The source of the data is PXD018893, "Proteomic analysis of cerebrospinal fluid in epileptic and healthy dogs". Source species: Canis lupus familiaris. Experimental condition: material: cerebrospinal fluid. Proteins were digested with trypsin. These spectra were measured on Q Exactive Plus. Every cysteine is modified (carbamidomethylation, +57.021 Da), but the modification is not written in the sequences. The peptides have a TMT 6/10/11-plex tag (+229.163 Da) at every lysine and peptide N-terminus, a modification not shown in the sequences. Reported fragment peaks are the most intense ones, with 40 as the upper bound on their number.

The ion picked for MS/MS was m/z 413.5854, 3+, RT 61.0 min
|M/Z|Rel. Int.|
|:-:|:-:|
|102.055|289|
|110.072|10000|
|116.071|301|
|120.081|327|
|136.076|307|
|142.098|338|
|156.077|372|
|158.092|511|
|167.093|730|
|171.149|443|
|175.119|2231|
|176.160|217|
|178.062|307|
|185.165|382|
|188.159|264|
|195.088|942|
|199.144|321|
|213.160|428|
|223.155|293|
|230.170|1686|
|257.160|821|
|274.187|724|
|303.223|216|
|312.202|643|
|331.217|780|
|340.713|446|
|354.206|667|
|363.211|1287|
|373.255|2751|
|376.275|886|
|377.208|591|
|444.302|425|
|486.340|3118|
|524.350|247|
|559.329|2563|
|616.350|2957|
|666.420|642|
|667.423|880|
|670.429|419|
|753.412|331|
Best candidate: TLDGHIVVR [very high, 99%]
Modifications: only the fixed ones
Calculated mass: 1237.7346 Da
Precursor mass error: -0.2 ppm
Matched intensity: 81%
Bonds covered: 8 of 8
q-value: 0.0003
Order taken from the database: none
Ion assignments: y1 = 175.119, y2 = 274.187, y3 = 373.255, y4 = 486.340, y5^2 = 312.202, y6^2 = 340.713, b1 = 331.217, b2 = 444.302, b3 = 559.329, b4 = 616.350, b5 = 753.412, b5^2 = 377.208, y1-17 = 158.092, y2-17 = 257.160, a1 = 303.223, internal GH-28 = 167.093, internal VV-28 = 171.149, internal IV-28 = 185.165, internal GH = 195.088, internal VV = 199.144, internal IV = 213.160, imm(H) = 110.072, intact tag = 230.170